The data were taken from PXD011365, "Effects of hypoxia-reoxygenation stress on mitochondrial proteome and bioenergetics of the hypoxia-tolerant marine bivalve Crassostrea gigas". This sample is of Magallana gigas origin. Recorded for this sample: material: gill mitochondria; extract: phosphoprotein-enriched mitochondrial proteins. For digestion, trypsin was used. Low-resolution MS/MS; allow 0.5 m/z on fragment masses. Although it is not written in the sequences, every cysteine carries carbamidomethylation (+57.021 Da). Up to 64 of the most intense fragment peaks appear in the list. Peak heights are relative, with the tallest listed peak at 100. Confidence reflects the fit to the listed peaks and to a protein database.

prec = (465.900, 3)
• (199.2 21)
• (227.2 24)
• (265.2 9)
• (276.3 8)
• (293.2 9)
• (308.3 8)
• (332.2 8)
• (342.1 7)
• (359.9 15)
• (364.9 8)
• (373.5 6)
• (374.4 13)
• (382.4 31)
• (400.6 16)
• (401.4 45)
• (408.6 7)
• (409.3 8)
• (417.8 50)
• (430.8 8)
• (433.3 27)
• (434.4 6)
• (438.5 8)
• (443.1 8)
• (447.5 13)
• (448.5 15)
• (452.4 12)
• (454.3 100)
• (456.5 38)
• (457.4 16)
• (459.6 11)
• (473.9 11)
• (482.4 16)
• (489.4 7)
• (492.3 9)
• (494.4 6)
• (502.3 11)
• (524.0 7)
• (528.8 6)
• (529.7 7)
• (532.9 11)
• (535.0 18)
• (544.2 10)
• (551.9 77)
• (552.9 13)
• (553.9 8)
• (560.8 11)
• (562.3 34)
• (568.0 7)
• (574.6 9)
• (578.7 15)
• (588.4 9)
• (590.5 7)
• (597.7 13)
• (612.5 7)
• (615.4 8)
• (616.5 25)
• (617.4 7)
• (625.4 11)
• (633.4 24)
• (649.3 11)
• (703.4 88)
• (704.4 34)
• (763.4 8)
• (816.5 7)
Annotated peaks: 417.8 b7++ | 562.3 y5 | 382.4 b6++ | 433.3 y4 | 633.4 y6 | 482.4 b8++ | 374.4 y7++ | 532.9 b9++ | 625.4 b11++ or y11-H2O++ | 502.3 b4 | 649.3 b5 | 560.8 y10++ | 544.2 y5-H2O | 276.3 b2 | 332.2 y3 | 763.4 b6 | 615.4 y6-H2O | 816.5 b7-H2O | 434.4 y4 isotope
Possible identities:
#1 KFPEFNAETANK (confidence 0.99)
Theoretical neutral mass: 1394.6830 Da
Intensity explained: 28%
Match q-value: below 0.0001
Precursor neutral mass: 1394.678 Da
Order not shown by the fragments: K1-F2, P3-E4, A10-K12